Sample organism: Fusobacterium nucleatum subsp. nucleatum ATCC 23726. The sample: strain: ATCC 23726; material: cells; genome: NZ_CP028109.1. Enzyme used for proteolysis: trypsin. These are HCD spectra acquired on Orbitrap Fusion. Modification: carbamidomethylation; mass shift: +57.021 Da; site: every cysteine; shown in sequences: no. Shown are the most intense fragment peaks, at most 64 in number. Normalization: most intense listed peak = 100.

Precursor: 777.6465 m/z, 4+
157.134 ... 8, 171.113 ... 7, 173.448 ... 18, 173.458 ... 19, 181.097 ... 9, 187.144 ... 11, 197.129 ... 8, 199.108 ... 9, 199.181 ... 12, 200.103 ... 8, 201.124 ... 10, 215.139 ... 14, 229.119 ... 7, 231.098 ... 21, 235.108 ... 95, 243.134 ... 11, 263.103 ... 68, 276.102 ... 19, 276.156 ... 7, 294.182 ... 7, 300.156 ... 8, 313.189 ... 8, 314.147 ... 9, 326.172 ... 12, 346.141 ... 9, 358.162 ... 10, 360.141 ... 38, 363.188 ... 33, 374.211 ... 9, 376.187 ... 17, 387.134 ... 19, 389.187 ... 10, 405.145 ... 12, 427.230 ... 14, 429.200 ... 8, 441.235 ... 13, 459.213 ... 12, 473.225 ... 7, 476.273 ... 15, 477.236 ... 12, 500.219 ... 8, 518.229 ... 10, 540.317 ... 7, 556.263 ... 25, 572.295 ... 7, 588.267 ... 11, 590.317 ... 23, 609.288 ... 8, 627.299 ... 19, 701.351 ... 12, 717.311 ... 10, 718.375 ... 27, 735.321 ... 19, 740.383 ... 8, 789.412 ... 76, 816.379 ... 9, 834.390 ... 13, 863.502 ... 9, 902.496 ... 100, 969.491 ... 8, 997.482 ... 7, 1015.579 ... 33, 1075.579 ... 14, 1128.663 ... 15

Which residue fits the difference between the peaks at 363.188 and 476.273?
Delta = 113.085; match: leucine or isoleucine (L/I) (residue mass 113.084).

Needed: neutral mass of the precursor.
From (m/z − 1.00728) × 4 we get 3106.557 Da.

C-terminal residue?
Lysine (K).

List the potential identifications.
* DFITEEVITVEDAIEGAM(ox)LIIAQNISEK, 99%

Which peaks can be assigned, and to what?
* 276.16 = y2
* 363.19 = y3
* 476.27 = y4
* 590.32 = y5
* 718.38 = y6
* 789.41 = y7
* 902.50 = y8
* 1015.58 = y9
* 1128.66 = y10
* 263.10 = b2
* 376.19 = b3
* 477.24 = b4
* 735.32 = b6
* 834.39 = b7
* 701.35 = y6-NH3
* 588.27 = b5-H2O
* 717.31 = b6-H2O
* 816.38 = b7-H2O
* 235.11 = a2
* 187.14 = internal-IT-CO
* 197.13 = internal-IT-H2O
* 200.10 = internal-AQ
* 201.12 = internal-TV
* 215.14 = internal-IT
* 229.12 = internal-EV
* 231.10 = internal-TE
* 243.13 = internal-IE
* 276.10 = internal-GAM(ox)
* 300.16 = internal-DAI
* 313.19 = internal-IAQ
* 314.15 = internal-AQN
* 358.16 = internal-EEV
* 360.14 = internal-TEE
* 374.21 = internal-M(ox)LI
* 389.19 = internal-GAM(ox)L
* 405.15 = internal-EGAM(ox)
* 427.23 = internal-IAQN
* 429.20 = internal-EDAI
* 459.21 = internal-TEEV
* 473.23 = internal-ITEE

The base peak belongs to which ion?
m/z 902.496 represents y8, namely the last 8 residues (IAQNISEK), charge 1+.

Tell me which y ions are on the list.
y2, y3, y4, y5, y6, y7, y8, y9 and y10.

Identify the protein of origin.
Tex family protein (PSR69_00245, A0AAX3MCZ7), residues 143 to 170.

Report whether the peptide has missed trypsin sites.
No missed cleavages.